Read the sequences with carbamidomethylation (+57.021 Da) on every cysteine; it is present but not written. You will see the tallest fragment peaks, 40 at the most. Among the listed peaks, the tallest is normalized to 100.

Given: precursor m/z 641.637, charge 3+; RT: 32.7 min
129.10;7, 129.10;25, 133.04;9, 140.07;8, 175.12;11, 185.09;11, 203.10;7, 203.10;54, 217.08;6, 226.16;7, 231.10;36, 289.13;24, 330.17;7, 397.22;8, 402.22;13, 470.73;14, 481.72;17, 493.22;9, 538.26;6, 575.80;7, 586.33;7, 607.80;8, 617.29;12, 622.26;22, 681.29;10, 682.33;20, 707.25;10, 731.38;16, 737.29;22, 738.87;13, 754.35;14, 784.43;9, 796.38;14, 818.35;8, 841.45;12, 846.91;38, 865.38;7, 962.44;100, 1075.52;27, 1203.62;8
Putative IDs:
  TETDICKLPKDEGTCR (99%)
PTMs: only the fixed ones; Formula: C77H131N23O30S2; Monoisotopic mass: 1921.8874 Da; Share of listed intensity explained: 70%; Bonds covered: 12 of 15; Stretches of unproven order: T1-E2, G13-C15
Peaks accounted for: {"962.44": "y8", "203.10": "a2", "846.91": "y14++", "231.10": "b2", "1075.52": "y9", "289.13": "internal-CK", "622.26": "y5", "737.29": "y6", "682.33": "y11++", "481.72": "y8++", "796.38": "y13++", "738.87": "y12++", "402.22": "internal-ICK", "175.12": "y1", "493.22": "y4", "133.04": "imm C(cam)", "1203.62": "y10", "865.38": "y7", "330.17": "internal-TDI", "217.08": "internal-TD", "538.26": "y9++"}

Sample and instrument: Sampled organism(s): Homo sapiens. Sample details: clinical group: histologically normal; time: fetal; material: gut; extract: basic reversed-phase peptide fractionation; method: basic reversed-phase fractionation, LTQ Orbitrap Elite; fraction: 23. Fragmentation = HCD.